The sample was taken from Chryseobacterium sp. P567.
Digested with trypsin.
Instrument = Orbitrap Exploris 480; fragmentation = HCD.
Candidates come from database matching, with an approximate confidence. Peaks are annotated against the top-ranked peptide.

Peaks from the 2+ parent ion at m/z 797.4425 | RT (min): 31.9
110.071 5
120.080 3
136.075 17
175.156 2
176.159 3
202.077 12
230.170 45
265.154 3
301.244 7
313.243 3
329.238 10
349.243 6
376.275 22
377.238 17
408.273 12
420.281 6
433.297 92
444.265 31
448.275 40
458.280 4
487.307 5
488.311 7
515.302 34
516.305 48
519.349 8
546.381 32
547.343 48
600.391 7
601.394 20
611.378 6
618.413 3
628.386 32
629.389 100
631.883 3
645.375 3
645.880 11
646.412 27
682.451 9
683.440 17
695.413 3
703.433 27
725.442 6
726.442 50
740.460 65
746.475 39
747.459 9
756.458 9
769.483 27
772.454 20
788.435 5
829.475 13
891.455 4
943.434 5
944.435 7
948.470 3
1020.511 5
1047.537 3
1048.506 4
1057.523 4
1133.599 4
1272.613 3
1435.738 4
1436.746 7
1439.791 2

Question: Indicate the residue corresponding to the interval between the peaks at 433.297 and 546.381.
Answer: The match is leucine or isoleucine (L/I): gap 113.084, residue mass 113.084.

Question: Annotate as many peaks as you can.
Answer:
immonium H	110.071
immonium F	120.080
intact tag	230.170
a1	349.243
y1	376.275
b1	377.238
a2	420.281
y2	433.297
b2	448.275
a3	519.349
y3	546.381
b3	547.343
a4	618.413
b4	646.412
y4	683.440
b5	703.433
y5	740.460
p-H2O++	788.435
y6	891.455
y7	948.470
a8	1020.511
y8	1047.537
b8	1048.506

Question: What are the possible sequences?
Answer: {"[+229.1629]-FAVVGC[+47.9847]GHIGK[+229.1629]": "90%"}

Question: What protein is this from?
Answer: Gfo/Idh/MocA family oxidoreductase (EG352_10395, A0AAD0YW37, Chryseobacterium indologenes), residues 7 to 17 (other genes whose proteins hold it: 1).

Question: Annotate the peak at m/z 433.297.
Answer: The signal at m/z 433.297 is annotated y2: the last 2 residues (GK), charge 1+.

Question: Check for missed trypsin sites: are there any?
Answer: No missed cleavages.